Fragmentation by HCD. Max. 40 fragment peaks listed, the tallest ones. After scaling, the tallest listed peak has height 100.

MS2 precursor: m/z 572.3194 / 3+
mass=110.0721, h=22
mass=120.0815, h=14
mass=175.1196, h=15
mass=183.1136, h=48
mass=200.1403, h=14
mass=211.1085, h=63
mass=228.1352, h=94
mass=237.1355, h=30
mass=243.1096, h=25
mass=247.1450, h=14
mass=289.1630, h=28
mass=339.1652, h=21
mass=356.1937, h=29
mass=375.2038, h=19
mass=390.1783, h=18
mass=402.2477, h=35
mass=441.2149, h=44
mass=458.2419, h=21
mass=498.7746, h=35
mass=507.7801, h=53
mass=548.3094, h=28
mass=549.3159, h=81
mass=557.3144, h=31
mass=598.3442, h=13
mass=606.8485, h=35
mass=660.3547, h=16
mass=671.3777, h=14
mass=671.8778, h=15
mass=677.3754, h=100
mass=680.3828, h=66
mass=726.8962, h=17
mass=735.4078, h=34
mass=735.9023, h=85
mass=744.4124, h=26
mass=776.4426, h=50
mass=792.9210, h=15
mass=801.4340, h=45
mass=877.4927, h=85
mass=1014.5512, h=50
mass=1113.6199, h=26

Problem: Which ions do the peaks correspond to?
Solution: {"110.0721": "imm H", "120.0815": "imm F", "175.1196": "y1", "200.1403": "a2", "211.1085": "b2-NH3", "228.1352": "b2", "237.1355": "internal VH", "243.1096": "internal NQ", "247.1450": "internal FV", "289.1630": "y2", "339.1652": "b3-NH3", "356.1937": "b3", "375.2038": "internal QFV", "390.1783": "internal NQF", "402.2477": "y3", "498.7746": "y8-H2O²⁺", "507.7801": "y8²⁺", "548.3094": "y9-H2O²⁺", "549.3159": "y4", "557.3144": "y9²⁺", "606.8485": "y10²⁺", "660.3547": "y5-NH3", "671.3777": "y11-H2O²⁺", "671.8778": "y11-H2O²⁺ isotope", "677.3754": "y5", "680.3828": "y11²⁺", "735.4078": "y12-H2O²⁺", "735.9023": "y12-NH3²⁺", "744.4124": "y12²⁺", "776.4426": "y6", "792.9210": "y13-NH3²⁺", "801.4340": "y13²⁺", "877.4927": "y7", "1014.5512": "y8", "1113.6199": "y9"}

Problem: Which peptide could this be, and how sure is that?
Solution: LNQFVVHTVQFLNR (confidence 0.99)

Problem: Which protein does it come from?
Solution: WASH complex subunit 3 (WASHC3, Q9Y3C0), residues 30 to 43.

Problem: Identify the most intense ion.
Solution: The ion at m/z 677.3754 is y5, corresponding to the last 5 residues (QFLNR), charge 1+.